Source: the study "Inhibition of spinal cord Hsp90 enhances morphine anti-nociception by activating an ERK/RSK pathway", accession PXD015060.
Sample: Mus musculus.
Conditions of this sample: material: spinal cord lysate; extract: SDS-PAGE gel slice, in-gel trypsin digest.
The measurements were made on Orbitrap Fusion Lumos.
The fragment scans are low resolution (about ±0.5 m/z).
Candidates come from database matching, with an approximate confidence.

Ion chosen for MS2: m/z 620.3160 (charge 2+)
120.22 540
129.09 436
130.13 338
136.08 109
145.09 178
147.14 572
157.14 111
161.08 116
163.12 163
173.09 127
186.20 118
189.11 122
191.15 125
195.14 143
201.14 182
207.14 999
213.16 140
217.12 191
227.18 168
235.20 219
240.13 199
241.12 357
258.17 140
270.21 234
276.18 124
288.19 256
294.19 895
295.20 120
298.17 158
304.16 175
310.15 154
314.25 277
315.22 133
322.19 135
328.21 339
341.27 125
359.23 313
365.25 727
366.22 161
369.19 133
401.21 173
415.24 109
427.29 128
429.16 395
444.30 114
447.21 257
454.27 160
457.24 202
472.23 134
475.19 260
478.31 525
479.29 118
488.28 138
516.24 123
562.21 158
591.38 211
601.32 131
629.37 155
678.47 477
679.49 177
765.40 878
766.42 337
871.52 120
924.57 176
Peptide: (pyro)-QESFSSILAFK
Reliability: 99%
PTMs: cyclisation to pyroglutamate on the N-terminus
Chemical formula: C58H86N12O18
Monoisotopic mass: 1238.6183 Da
Precursor error: -0.7 ppm
Backbone bonds with an ion: 9 of 10
Measured neutral mass: 1238.617 Da
Order not fixed by the main ion series: Q1-E2
Annotation:
  294.19 y(2)
  765.40 y(7)
  365.25 y(3)
  147.14 y(1)
  120.22 immonium F
  478.31 y(4)
  678.47 y(6)
  129.09 y(1)-H2O
  241.12 b(2)
  328.21 b(3)
  766.42 y(7) isotope
  475.19 b(4)
  447.21 a(4)
  591.38 y(5)
  457.24 b(4)-H2O or y(8)(2+)
  679.49 y(6) isotope
  366.22 y(3) isotope
  562.21 b(5)
  310.15 b(3)-H2O
  213.16 a(2)
  276.18 y(2)-H2O
  479.29 y(4) isotope